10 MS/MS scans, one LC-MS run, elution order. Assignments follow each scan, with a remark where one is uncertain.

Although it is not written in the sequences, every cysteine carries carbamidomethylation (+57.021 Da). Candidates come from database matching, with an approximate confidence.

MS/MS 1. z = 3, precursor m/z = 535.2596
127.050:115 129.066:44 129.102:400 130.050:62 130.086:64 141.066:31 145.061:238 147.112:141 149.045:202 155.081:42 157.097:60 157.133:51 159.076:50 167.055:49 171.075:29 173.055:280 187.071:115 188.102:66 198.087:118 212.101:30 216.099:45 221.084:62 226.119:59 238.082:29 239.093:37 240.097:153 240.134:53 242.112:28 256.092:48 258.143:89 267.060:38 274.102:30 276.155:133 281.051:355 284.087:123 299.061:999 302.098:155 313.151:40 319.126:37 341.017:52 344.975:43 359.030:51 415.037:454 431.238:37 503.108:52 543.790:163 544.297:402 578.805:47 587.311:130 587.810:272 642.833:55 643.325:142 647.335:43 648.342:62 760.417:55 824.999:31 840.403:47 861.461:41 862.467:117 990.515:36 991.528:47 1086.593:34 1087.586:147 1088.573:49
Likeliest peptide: DGEQSPGATLNKEEK isolated at M+1, probability 99%
Formula: C65H107N19O28
Theoretical neutral mass: 1601.7533 Da
Measured neutral mass: 1602.757 Da (M+1 peak)
Matched peaks:
y1-H2O: 129.10
y1-NH3: 130.09
a2: 145.06
y1: 147.11
b2: 173.06
int PGA: 226.12
int SPG: 242.11
y2-H2O: 258.14
a3: 274.10
y2: 276.16
b3-H2O: 284.09
b3: 302.10
int QSP: 313.15
y7++: 431.24
y10++: 543.79
y10++ 13C: 544.30
y11++: 587.31
y11++ 13C: 587.81
y12-NH3++: 642.83
y5: 647.34
y5 13C: 648.34
y6: 760.42
y7: 861.46
y7 13C: 862.47

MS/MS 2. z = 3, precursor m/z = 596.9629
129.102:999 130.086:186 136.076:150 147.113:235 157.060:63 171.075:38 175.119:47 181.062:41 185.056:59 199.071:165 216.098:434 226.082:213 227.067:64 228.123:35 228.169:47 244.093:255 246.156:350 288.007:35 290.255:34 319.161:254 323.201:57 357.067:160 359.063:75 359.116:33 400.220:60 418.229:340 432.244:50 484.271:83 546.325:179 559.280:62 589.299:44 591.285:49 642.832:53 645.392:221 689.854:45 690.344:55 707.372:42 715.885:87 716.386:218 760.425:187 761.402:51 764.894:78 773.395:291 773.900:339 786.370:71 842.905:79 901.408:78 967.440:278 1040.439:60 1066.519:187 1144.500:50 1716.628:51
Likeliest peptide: unknown
Measured neutral mass: 1787.867 Da

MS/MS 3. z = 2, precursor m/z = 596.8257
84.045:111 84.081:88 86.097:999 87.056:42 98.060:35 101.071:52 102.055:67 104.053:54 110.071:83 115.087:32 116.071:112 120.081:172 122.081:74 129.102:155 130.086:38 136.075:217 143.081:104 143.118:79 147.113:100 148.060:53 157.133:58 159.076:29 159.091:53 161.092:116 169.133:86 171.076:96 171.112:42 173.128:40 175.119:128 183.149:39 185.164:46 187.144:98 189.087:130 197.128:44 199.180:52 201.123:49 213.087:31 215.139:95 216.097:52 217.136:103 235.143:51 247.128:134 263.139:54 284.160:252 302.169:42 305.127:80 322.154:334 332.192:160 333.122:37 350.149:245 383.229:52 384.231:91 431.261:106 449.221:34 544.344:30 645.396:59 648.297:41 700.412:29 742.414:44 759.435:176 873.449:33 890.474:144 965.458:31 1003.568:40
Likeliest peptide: STLMNTLVGQK isolated at M+1, probability 99%
Formula: C50H90N14O17S
Theoretical neutral mass: 1190.6329 Da
Measured neutral mass: 1191.637 Da (M+1 peak)
Matched peaks:
Imm-Q-NH3: 84.05
Imm-K-NH3: 84.08
Imm-L/I: 86.10
Imm-N: 87.06
Imm-Q: 101.07
Imm-M: 104.05
y1-H2O: 129.10
y1-NH3: 130.09
y1: 147.11
a2: 161.09
b2-H2O: 171.08
int TL-CO: 187.14
b2: 189.09
int TL-H2O: 197.13
int TL: 215.14
int NT: 216.10
b3-H2O: 284.16
b3: 302.17
y3: 332.19
y4: 431.26
y5: 544.34
y6: 645.40
b6: 648.30
y7-NH3: 742.41
y7: 759.44
y8-NH3: 873.45
y8: 890.47
y9: 1003.57

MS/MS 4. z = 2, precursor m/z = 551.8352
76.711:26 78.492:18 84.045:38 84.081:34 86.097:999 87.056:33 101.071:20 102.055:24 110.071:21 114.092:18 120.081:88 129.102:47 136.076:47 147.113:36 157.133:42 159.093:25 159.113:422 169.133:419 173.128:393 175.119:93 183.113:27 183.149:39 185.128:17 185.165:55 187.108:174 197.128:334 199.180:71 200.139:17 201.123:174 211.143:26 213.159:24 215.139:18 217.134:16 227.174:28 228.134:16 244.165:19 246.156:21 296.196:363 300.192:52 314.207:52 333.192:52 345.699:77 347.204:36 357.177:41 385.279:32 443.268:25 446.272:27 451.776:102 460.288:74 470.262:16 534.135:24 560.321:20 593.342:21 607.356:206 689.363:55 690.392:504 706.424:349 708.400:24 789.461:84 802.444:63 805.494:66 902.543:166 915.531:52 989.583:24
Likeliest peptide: LVSPLFIWK, probability 90%
Formula: C57H87N11O11
Theoretical neutral mass: 1101.6587 Da
Measured neutral mass: 1101.656 Da
Cleavage: one end was not made by the enzyme
Matched peaks:
Imm-K-NH3: 84.08
Imm-L/I: 86.10
Imm-F: 120.08
y1-H2O: 129.10
y1: 147.11
Imm-W: 159.09
a2: 185.17
b2: 213.16
b3: 300.19
y2: 333.19
y3: 446.27
int LFIW: 560.32
y4: 593.34
y5: 706.42
y8: 989.58

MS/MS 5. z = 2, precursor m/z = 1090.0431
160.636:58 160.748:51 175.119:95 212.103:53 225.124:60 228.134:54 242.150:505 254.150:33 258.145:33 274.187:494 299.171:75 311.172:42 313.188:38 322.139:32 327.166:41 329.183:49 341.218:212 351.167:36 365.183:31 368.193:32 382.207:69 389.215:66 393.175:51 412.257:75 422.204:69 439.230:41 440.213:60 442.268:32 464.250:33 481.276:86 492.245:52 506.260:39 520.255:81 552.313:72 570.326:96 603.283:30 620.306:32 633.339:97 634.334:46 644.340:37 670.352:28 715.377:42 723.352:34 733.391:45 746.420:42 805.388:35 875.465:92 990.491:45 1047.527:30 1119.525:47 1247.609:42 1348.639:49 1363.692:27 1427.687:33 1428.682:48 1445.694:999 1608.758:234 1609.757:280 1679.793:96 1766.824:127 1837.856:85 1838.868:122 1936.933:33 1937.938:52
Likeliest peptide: IQVASAYPTQEDEIIMDVR isolated at M+1, probability 99%
Formula: C94H152N24O33S
Theoretical neutral mass: 2177.0674 Da
Measured neutral mass: 2178.072 Da (M+1 peak)
Matched peaks:
y1: 175.12
b2-NH3: 225.12
int QV: 228.13
b2: 242.15
int VAS: 258.15
y2: 274.19
int QVA: 299.17
int SAY: 322.14
int PTQ: 327.17
int VASA: 329.18
b3: 341.22
y3: 389.22
int ASAY: 393.18
b4: 412.26
b5-H2O: 481.28
y4: 520.26
b6-H2O: 552.31
b6: 570.33
y5: 633.34
b7-H2O: 715.38
y12++: 723.35
b7: 733.39
y6: 746.42
y7: 875.47
y8: 990.49
y9: 1119.53
y11: 1348.64
y12-H2O: 1427.69
y12-H2O 13C: 1428.68
y12: 1445.69
y13: 1608.76
y13 13C: 1609.76
y14: 1679.79
y15: 1766.82
y16: 1837.86
y16 13C: 1838.87
y17: 1936.93
y17 13C: 1937.94

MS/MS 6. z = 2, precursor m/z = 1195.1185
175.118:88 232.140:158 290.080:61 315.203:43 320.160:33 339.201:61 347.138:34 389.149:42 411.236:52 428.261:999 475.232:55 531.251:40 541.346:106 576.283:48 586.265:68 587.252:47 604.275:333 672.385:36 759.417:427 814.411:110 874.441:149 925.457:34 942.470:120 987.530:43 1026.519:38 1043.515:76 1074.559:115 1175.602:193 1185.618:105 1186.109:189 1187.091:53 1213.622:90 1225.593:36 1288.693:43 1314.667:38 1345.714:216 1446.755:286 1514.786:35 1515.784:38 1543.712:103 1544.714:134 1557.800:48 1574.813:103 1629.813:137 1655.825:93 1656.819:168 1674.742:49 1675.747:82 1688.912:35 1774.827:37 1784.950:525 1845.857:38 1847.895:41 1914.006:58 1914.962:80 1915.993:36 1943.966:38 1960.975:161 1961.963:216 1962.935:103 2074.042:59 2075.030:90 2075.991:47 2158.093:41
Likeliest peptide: KSVCEPLQTGITAIDAM(+15.99)IPIGR isolated at M+3, probability 85%
Formula: C102H176N28O33S2
Theoretical neutral mass: 2385.2396 Da
Measured neutral mass: 2388.222 Da (M+3 peak)
Matched peaks:
y1: 175.12
y2: 232.14
b3: 315.20
b4: 475.23
a5: 576.28
b5-H2O: 586.27
b5-NH3: 587.25
b5: 604.28
b7: 814.41
b8: 942.47
b9: 1043.52
b11: 1213.62
b12: 1314.67

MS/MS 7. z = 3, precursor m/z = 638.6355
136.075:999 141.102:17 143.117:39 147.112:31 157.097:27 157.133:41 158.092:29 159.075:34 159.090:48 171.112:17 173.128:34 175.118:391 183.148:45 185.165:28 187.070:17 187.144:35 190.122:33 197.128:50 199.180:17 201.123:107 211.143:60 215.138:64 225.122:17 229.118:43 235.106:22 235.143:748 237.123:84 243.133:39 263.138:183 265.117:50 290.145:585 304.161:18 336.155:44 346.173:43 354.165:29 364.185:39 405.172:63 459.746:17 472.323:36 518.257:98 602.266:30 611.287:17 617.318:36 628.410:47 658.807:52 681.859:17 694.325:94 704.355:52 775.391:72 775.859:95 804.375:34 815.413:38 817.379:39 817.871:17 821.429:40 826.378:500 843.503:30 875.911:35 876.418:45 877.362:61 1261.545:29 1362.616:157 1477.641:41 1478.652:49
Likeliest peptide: YVTYAIFSGDASVLDDR plus a sodium ion in place of a proton (+21.982 Da), site not determined, probability 90%
Measured neutral mass: 1912.885 Da
Matched peaks:
Imm-Y: 136.08
y1-NH3: 158.09
int AS: 159.08
int VT-CO: 173.13
y1: 175.12
int VT: 201.12
int LD: 229.12
int YA: 235.11
a2: 235.14
int TY-CO: 237.12
b2: 263.14
int TY: 265.12
y2: 290.15
int TYA: 336.16
b3-H2O: 346.17
b3: 364.19
y3: 405.17
y4: 518.26
y11++: 602.27
y5: 617.32
y12++: 658.81
y13++: 694.33
y6: 704.36
y7: 775.39
y14++: 775.86
y15-H2O++: 817.38
y15-NH3++: 817.87
y15++: 826.38
y16++: 875.91
y16++ 13C: 876.42

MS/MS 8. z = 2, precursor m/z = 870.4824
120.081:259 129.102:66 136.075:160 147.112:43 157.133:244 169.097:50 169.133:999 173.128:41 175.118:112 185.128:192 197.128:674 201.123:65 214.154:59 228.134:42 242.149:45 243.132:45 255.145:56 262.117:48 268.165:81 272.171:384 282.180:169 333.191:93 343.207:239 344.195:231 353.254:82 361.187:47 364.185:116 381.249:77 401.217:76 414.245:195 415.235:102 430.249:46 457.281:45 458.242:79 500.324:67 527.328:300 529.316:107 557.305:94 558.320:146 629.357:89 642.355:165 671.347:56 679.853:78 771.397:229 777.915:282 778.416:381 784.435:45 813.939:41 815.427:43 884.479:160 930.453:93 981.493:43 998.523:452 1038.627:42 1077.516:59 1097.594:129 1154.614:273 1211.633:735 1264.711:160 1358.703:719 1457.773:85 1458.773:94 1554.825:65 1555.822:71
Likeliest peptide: IAPVFGGVNLEDIAAPR isolated at M+1, probability 99%
Formula: C79H127N21O23
Theoretical neutral mass: 1737.9414 Da
Measured neutral mass: 1738.950 Da (M+1 peak)
Matched peaks:
Imm-F: 120.08
a2: 157.13
int AP: 169.10
int PV-CO: 169.13
y1: 175.12
b2: 185.13
int PV: 197.13
int NL: 228.13
int LE: 243.13
y2-NH3: 255.15
int FGG: 262.12
int APV: 268.17
y2: 272.17
b3: 282.18
y3: 343.21
int PVF: 344.20
a4: 353.25
int VFGG: 361.19
b4: 381.25
int PVFG: 401.22
y4: 414.25
int APVF: 415.24
y5: 527.33
int PVFGGV: 557.31
b7: 642.36
y13-NH3++: 671.35
y13++: 679.85
y7: 771.40
y15++: 777.92
y15++ 13C: 778.42
y8: 884.48
y9-NH3: 981.49
y9: 998.52
b11: 1097.59
y11: 1154.61
y12: 1211.63
y13: 1358.70
y14: 1457.77
y14 13C: 1458.77
y15: 1554.83
y15 13C: 1555.82

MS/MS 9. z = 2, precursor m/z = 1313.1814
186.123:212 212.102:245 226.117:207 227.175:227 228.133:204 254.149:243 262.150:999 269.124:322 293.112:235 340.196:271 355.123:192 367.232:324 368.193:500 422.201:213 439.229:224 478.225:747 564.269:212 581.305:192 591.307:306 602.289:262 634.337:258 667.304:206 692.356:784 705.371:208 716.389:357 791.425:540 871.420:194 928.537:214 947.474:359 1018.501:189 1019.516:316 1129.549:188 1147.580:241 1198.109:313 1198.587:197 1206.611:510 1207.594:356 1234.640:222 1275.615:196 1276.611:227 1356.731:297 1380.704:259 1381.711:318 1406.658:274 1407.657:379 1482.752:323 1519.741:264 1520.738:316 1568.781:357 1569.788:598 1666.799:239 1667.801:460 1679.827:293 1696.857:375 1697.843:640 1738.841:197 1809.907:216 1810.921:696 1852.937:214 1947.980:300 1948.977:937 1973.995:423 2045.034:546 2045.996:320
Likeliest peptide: NVPNGVAYIQSTFNN(+0.98)TIVTITDSR, probability 50%; else NVPNGVAYIQSTFN(+0.98)NTIVTITDSR, probability 35%
Measured neutral mass: 2624.348 Da
Matched peaks for the leading candidate:
a2: 186.12
int PN: 212.10
int GVA: 228.13
y2: 262.15
int PNG: 269.12
int VPNG: 368.19
int PNGVA: 439.23
y4: 478.23
b6-NH3: 564.27
b6: 581.31
y5: 591.31
b7-H2O: 634.34
y6: 692.36
y7: 791.43
y22-NH3++: 1198.11
y22++: 1206.61
y11: 1234.64
y12: 1381.71
y13: 1482.75
y14: 1569.79
y15-H2O: 1679.83
y15: 1697.84
y16: 1810.92
y17: 1974.00
y18: 2045.03

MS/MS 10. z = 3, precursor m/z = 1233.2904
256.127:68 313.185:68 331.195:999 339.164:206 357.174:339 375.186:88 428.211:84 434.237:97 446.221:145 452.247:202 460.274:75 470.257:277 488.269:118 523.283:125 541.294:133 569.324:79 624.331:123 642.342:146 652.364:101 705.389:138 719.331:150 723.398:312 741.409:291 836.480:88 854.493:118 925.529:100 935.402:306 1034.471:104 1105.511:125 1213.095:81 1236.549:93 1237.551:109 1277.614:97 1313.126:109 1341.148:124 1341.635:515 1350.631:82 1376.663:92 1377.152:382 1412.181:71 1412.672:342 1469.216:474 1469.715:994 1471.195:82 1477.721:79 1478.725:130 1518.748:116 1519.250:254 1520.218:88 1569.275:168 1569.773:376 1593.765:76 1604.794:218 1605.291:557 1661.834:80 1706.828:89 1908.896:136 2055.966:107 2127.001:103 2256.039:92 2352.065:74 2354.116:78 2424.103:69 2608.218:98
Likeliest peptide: ATTTIATVLAAGAEAVQ(+0.98)AFSDIDKLMAVSESWDPSK isolated at M+2, probability 90%
Formula: C162H259N39O57S
Theoretical neutral mass: 3694.8288 Da
Measured neutral mass: 3696.849 Da (M+2 peak)
Matched peaks:
b3-H2O: 256.13
y3-H2O: 313.19
y3: 331.20
b4-H2O: 357.17
b4: 375.19
y4-H2O: 428.21
y4: 446.22
a5: 460.27
b5-H2O: 470.26
b5: 488.27
b6-H2O: 541.29
b7-H2O: 642.34
y6: 719.33
b8-H2O: 741.41
b9-H2O: 854.49
b10-H2O: 925.53
y8: 935.40
y9: 1034.47
y10: 1105.51
y22++: 1213.10
y11: 1236.55
y11 13C: 1237.55
y23++: 1277.61
y24++: 1313.13
y25++: 1341.64
y26++: 1377.15
y27++: 1412.67
y28++: 1469.22
y28++ 13C: 1469.72
y13: 1477.72
y13 13C: 1478.73
y29++: 1518.75
y29++ 13C: 1519.25
y30++: 1569.28
y30++ 13C: 1569.77
y31++: 1604.79
y31++ 13C: 1605.29
y21: 2354.12
y24-NH3: 2608.22

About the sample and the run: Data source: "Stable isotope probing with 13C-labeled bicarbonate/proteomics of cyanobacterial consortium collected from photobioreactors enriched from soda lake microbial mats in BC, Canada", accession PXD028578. Proteolysis: trypsin. Instrument and fragmentation method: Q Exactive, HCD.